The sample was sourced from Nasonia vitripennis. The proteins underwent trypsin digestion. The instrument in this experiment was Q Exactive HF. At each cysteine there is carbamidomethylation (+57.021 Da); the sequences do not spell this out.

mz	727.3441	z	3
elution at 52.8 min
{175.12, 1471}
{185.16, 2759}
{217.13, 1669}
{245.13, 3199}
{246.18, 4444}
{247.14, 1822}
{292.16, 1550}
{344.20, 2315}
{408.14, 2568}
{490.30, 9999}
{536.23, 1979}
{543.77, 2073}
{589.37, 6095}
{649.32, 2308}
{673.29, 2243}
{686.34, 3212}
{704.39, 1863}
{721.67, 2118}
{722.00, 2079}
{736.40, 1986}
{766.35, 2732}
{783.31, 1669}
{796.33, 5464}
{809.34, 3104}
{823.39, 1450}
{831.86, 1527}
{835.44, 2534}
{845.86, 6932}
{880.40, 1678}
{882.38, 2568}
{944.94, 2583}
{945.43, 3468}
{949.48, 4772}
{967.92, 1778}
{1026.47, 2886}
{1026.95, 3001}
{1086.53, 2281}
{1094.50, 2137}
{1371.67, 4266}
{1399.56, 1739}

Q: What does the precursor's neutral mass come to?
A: 2179.010 Da. Working: subtract the proton mass 1.00728 from the m/z, then multiply by 3.

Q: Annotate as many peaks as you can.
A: 490.30 = y4 | 845.86 = b14^2 | 589.37 = y5 | 796.33 = b13^2 | 949.48 = y8 | 246.18 = y2 | 1371.67 = y12 | 686.34 = y12^2 | 245.13 = internal PF | 809.34 = b6 | 1026.47 = y17^2 | 766.35 = y13^2 | 944.94 = y16^2 | 408.14 = internal YED | 835.44 = y7 | 344.20 = internal VPF | 649.32 = b5 | 1086.53 = y9 | 673.29 = b11^2 | 1094.50 = b9 | 721.67 = precursor-NH3^3 | 543.77 = y9^2 | 536.23 = b4 | 704.39 = y6 | 247.14 = internal FV | 967.92 = b16^2 | 880.40 = y15^2 | 217.13 = internal PF-CO | 292.16 = b2

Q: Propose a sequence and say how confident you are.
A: KYEDICPSTHNMDVPFVK
Certainty: 99%

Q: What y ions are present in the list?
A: y2, y4, y5, y6, y7, y8, y9, y12, y13, y15, y16 and y17.

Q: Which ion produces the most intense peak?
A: mz=490.30; ion=y4; description=the last 4 residues (PFVK), charge 1+

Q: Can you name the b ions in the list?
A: b2, b4, b5, b6, b9, b11, b13, b14 and b16.